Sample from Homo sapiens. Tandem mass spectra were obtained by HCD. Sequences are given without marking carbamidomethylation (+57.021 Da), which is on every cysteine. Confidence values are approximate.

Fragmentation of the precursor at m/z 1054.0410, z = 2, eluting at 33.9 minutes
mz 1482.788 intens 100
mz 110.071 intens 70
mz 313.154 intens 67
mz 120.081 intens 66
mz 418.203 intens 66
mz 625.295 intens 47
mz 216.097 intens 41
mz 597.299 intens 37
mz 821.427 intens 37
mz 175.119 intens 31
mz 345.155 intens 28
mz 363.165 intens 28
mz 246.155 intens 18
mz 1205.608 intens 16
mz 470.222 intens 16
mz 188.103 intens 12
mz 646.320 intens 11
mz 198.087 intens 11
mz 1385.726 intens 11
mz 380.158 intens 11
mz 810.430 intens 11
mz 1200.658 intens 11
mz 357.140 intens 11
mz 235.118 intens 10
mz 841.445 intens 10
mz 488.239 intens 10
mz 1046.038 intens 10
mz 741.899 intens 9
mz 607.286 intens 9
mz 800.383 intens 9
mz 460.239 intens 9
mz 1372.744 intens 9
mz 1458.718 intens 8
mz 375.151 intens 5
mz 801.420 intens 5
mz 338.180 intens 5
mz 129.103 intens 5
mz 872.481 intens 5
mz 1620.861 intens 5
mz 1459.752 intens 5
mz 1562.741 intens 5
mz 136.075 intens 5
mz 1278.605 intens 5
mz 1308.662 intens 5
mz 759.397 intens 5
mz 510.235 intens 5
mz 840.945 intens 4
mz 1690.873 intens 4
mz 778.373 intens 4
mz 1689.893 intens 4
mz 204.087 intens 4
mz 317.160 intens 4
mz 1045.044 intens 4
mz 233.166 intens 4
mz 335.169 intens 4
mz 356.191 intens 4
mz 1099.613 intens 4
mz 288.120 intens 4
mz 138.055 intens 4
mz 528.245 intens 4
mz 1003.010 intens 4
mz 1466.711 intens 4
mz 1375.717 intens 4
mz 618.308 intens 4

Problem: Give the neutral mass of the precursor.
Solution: 2106.067 Da, from (m/z − 1.00728) × 2.

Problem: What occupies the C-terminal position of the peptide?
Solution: R (arginine).

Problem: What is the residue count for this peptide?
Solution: Peptide length = 20 residues.

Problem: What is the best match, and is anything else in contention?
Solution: SAESLHPGQTQVLIIDGADR
Est. probability: 99%
Next best: none found

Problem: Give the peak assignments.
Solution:
| m/z | ion |
|---|---|
| 110.07 | immonium H |
| 175.12 | y1 |
| 235.12 | internal HP |
| 288.12 | b3 |
| 338.18 | internal SLH |
| 357.14 | b4-H2O |
| 375.15 | b4 |
| 418.20 | y4 |
| 460.24 | a5 |
| 470.22 | b5-H2O |
| 488.24 | b5 |
| 597.30 | a6 |
| 607.29 | b6-H2O |
| 618.31 | b12^2 |
| 625.30 | b6 |
| 646.32 | y6 |
| 741.90 | y14^2 |
| 759.40 | y7 |
| 801.42 | y15-H2O^2 |
| 810.43 | y15^2 |
| 872.48 | y8 |
| 1045.04 | p-H2O^2 |
| 1099.61 | y10 |
| 1200.66 | y11 |
| 1385.73 | y13 |
| 1482.79 | y14 |
| 1689.89 | b16 |